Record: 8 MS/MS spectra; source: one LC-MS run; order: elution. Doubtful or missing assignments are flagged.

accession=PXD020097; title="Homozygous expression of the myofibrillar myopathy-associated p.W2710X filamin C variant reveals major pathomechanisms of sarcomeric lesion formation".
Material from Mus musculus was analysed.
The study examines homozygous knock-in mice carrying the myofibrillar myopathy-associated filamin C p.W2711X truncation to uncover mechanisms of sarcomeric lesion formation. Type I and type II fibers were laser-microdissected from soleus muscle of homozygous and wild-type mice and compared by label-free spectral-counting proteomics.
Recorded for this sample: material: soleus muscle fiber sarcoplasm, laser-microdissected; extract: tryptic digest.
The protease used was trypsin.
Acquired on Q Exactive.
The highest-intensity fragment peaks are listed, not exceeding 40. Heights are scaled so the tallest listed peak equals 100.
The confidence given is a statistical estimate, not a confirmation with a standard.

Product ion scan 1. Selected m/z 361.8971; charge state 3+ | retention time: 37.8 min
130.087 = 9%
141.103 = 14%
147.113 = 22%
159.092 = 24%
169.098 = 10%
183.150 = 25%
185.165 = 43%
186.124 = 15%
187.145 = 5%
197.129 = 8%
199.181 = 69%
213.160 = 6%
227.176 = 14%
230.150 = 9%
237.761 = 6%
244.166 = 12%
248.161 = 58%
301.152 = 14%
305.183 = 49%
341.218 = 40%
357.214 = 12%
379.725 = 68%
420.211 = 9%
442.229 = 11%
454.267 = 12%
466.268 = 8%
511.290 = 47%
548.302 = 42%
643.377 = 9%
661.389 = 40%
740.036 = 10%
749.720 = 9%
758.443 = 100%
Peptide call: IIVPLKD[+57.0215]TK - more likely than not, 65%; alternatively IIVPLK[+57.0215]DTK - less likely, 10%
Annotated peaks, taking the likeliest candidate:
y1-17	130.087
y1	147.113
internal IV-28	185.165
internal VP	197.129
a2	199.181
internal IV	213.160
b2	227.176
y2-18	230.150
y2	248.161
internal KD[+57.0215]	301.152
y6(2+)	379.725
y3	420.211
internal PLKD[+57.0215]	511.290
y4	548.302
y5-18	643.377
y5	661.389
y6	758.443

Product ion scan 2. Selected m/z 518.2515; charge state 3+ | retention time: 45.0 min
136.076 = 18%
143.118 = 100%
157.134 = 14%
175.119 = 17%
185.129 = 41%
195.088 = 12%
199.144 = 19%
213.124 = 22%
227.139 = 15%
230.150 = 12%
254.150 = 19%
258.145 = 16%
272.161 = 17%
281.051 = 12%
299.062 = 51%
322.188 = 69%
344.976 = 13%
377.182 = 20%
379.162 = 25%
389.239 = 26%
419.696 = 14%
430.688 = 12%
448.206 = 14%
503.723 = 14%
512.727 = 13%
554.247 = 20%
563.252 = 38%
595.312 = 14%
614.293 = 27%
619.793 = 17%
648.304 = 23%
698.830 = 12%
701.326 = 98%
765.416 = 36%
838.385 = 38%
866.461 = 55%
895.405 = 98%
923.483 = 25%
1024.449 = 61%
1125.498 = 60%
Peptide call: unassigned

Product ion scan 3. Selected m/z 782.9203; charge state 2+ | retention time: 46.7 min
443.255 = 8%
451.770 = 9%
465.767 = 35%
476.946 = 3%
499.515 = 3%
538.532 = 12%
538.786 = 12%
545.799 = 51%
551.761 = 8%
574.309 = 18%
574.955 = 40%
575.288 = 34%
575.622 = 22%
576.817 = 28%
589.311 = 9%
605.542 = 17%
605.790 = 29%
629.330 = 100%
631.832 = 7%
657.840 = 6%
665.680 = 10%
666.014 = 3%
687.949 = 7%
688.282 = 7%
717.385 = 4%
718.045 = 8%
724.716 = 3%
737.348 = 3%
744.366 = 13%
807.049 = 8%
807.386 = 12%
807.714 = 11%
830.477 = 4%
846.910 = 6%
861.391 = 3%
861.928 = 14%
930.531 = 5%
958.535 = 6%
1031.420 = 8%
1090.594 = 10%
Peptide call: LTYTQQLE[+57.0215]DLKR - less likely, 15%; alternatively LTYTQQLEDLK[+57.0215]R - less likely, 15%; alternatively LTYTQQLED[+57.0215]LKR - less likely, 10%
Annotated peaks, taking the likeliest candidate:
y5	717.385
y6	830.477
y7	958.535

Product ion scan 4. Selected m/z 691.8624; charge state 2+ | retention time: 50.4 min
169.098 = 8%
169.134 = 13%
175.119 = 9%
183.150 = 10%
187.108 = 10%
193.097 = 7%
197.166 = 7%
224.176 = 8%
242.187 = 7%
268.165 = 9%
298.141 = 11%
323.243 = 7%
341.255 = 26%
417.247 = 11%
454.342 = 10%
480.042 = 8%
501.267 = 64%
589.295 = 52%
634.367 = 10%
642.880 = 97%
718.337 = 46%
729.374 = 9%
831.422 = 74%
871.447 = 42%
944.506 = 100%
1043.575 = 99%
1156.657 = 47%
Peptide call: VSEPVAALDPAE[+57.0215]K - less likely, 35%
Annotated peaks:
b2-18	169.098
b2	187.108
b3-18	298.141
y4	501.267
y6	729.374
y8	871.447

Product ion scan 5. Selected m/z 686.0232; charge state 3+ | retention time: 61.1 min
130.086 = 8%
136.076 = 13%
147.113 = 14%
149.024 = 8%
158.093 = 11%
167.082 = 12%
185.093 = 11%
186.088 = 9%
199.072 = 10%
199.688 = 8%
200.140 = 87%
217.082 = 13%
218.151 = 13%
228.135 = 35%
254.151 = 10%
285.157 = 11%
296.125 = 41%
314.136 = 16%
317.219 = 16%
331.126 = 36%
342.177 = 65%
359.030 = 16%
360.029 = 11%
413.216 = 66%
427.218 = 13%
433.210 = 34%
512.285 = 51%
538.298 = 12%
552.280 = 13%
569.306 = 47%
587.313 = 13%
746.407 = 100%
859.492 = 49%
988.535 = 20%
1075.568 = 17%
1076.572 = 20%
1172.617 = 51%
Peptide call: [+57.0215]-AVNAVGVSEPSEISENVVAK - more likely than not, 75%
Annotated peaks:
y1-17	130.086
y1	147.113
internal NA-28	158.093
internal PS-18	167.082
internal PS	185.093
internal NA	186.088
internal SE-18	199.072
a2	200.140
internal SE	217.082
y2	218.151
b2	228.135
internal VNA	285.157
internal SEP-18	296.125
internal SEP	314.136
y3	317.219
internal SEN	331.126
b3	342.177
b4	413.216
internal PSEI	427.218
b5	512.285
b6-17	552.280
b6	569.306
y7	746.407
y8	859.492
y9	988.535
y10	1075.568
y10 M+1	1076.572
y11	1172.617

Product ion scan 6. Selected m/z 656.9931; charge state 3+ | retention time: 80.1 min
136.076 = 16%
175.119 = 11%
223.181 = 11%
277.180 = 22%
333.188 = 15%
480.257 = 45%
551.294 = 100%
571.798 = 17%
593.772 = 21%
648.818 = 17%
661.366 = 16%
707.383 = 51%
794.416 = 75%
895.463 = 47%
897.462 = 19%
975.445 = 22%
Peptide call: IGIFGQDEDVTSK[+27.9949]AFTGR - about even, 40%
Annotated peaks:
y1	175.119
y3	333.188
y4	480.257
y5	551.294
y6	707.383
y7	794.416
y8	895.463
b9	975.445

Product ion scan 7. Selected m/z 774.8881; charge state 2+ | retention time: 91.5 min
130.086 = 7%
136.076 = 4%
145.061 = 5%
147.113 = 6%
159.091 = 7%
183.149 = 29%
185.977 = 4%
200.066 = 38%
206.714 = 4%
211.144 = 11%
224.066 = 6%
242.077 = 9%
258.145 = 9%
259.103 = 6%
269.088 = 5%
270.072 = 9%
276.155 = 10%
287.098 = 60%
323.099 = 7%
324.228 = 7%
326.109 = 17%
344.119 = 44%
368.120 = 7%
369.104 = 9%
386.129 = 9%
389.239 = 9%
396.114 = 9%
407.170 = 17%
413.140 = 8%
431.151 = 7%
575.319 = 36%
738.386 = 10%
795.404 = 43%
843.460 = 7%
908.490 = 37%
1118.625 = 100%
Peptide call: [+57.0215]-DNGSPILGYWLEK - about even, 55%; alternatively D[+57.0215]NGSPILGYWLEK - less likely, 15%
Annotated peaks, taking the likeliest candidate:
y1-17	130.086
imm Y	136.076
a1	145.061
y1	147.113
imm W	159.091
internal PI-28	183.149
internal PI	211.144
y2-18	258.145
a2	259.103
b2-18	269.088
b2-17	270.072
y2	276.155
b2	287.098
internal PIL	324.228
b3-18	326.109
b3	344.119
y3	389.239
internal GYW	407.170
b4-18	413.140
b4	431.151
y4	575.319
y5	738.386
y6	795.404
y7	908.490
y9	1118.625

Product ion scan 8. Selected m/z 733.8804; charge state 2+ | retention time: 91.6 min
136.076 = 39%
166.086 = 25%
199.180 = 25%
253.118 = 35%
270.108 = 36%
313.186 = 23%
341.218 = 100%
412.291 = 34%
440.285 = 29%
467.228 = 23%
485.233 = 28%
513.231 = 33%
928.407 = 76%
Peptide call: IINVVPGDSGVYSF - highly likely, 90%
Modified residues: none
Calculated monoisotopic mass: 1465.7453 Da
Share of listed intensity explained: 90%
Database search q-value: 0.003
Annotated peaks:
imm Y	136.076
y1	166.086
a2	199.180
y2	253.118
internal PGD	270.108
internal NVV	313.186
b3	341.218
a4	412.291
b4	440.285
internal PGDSGV	513.231
y9	928.407